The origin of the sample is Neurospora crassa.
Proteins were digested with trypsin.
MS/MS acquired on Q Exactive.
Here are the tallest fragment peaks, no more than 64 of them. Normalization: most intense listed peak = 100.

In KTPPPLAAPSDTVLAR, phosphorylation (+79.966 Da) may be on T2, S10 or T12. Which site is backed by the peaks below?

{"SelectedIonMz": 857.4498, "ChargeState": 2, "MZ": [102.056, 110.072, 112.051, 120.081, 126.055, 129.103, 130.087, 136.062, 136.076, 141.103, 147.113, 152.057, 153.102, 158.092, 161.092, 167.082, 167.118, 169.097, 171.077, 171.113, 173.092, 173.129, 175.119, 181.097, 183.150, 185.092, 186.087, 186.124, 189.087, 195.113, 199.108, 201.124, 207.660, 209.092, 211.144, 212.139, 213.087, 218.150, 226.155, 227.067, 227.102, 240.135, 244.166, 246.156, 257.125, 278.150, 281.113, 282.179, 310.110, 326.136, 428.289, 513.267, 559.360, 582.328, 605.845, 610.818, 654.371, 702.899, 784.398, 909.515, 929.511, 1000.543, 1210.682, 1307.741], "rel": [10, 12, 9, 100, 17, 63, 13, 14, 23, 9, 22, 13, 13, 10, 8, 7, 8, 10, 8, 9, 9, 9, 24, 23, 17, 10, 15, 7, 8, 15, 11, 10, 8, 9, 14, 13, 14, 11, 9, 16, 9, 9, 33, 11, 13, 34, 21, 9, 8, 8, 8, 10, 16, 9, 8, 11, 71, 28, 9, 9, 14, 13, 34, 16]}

T2 accounts for y13(2+) at 654.371, y14(2+) at 702.899 and y12 at 1210.682, which S10 cannot do. Modification at T2 explains y13(2+) at 654.371, y14(2+) at 702.899 and y12 at 1210.682; modification at T12 does not. Site assignment: T2 (KT[Phospho]PPPLAAPSDTVLAR).

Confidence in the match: confident
Identified fragments:
  175.119 y1
  246.156 y2
  559.360 y5
  929.511 y9
  1000.543 y10
  1210.682 y12
  605.845 y12(2+)
  1307.741 y13
  654.371 y13(2+)
  702.899 y14(2+)
  158.092 y1-NH3
  784.398 y15-H2O(2+)
  212.139 b2-H3PO4
  240.135 int(AAP)